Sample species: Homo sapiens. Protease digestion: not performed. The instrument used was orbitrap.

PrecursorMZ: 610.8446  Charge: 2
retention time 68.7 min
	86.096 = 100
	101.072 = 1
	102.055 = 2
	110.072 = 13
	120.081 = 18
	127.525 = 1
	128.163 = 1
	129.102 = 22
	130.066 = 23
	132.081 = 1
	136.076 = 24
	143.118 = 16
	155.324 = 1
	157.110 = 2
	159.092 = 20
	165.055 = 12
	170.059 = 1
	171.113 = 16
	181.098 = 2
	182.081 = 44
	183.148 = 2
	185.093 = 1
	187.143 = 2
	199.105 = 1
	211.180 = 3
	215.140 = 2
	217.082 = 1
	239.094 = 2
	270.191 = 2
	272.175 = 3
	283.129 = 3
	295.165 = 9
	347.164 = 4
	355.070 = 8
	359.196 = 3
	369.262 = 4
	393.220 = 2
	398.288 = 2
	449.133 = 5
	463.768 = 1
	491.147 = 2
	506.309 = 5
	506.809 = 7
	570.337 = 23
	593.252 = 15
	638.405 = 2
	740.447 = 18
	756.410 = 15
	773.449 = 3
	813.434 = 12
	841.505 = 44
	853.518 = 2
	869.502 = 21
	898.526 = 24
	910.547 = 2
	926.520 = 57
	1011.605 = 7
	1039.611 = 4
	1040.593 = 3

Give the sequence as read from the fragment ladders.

Precursor m/z = 610.8446, charge = 2+, neutral mass = 1219.675 Da.

b-ion ladder, read starting at the N-terminus, from a single proton (1.007):
b2 270.191: +269.184 = tentatively L/I + R, order unknown
b3 398.288: +128.097 = K
b5 570.337: +172.049 = tentatively D + G, order unknown
b6 756.410: +186.073 = W
b7 869.502: +113.092 = L/I
b8 926.520: +57.018 = G
b9 1039.611: +113.091 = L/I
MH+ minus water minus the last b ion: 163.06 = Y

The steps fix [gap 269.184]K[gap 172.049]WLGLY, where a mass stands for residues that they leave open. Any L could be I.

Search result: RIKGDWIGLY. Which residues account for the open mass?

The gap of 269.184 is RI, calculated 269.185.
The gap of 172.049 is GD, calculated 172.048.
The peptide's calculated mass is 1219.671 Da.

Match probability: 99%
Assignments:
86.10 immonium L/I
136.08 immonium Y
143.12 internal-IG-CO
159.09 immonium W
171.11 internal-IG
182.08 y1
270.19 b2
295.17 y2
398.29 b3
463.77 b8(2+)
570.34 b5
756.41 b6
841.51 a7
869.50 b7
898.53 a8
926.52 b8
1011.61 a9
1039.61 b9